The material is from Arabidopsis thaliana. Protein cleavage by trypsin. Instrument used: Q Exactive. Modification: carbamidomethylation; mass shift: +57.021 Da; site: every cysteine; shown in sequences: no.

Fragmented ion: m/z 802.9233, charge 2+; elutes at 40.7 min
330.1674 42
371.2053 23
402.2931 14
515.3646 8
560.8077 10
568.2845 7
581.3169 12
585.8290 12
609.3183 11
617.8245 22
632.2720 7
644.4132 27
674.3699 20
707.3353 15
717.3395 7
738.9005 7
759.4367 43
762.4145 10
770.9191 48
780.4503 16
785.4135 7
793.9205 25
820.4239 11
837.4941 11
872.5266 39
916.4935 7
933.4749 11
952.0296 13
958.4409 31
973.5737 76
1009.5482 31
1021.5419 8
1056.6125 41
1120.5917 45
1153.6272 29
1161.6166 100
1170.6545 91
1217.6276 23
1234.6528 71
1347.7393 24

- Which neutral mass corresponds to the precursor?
  Neutral mass = 2 × (m/z − 1.00728) = 1603.832 Da.

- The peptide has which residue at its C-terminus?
  It is arginine (R).

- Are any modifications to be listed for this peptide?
  Yes, the peptide has acetylation on the N-terminus and oxidation on M6.

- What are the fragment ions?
  515.3646 [y4] | 644.4132 [y5 +E] | 759.4367 [y6 +D] | 872.5266 [y7 +L] | 973.5737 [y8 +T] | 1120.5917 [y9 +M(ox)] | 560.8077 [y9++] | 1234.6528 [y10 +N] | 617.8245 [y10++] | 1347.7393 [y11 +L] | 674.3699 [y11++] | 632.2720 [b6] | 1056.6125 [y9-CH4SO] | 1170.6545 [y10-CH4SO] | 1217.6276 [y10-NH3] | 585.8290 [y10-CH4SO++] | 609.3183 [y10-NH3++] | 770.9191 [precursor-CH4SO++] | 793.9205 [precursor-H2O++] | 330.1674 [internal TLD]

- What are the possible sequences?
  (ac)-SGALNM(ox)TLDEIVKR, 0.99

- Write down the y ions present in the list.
  y4, y5, y6, y7, y8, y9, y10 and y11.

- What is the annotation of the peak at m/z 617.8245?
  That peak, m/z 617.8245, is y10++: the last 10 residues (NMTLDEIVKR), charge 2+.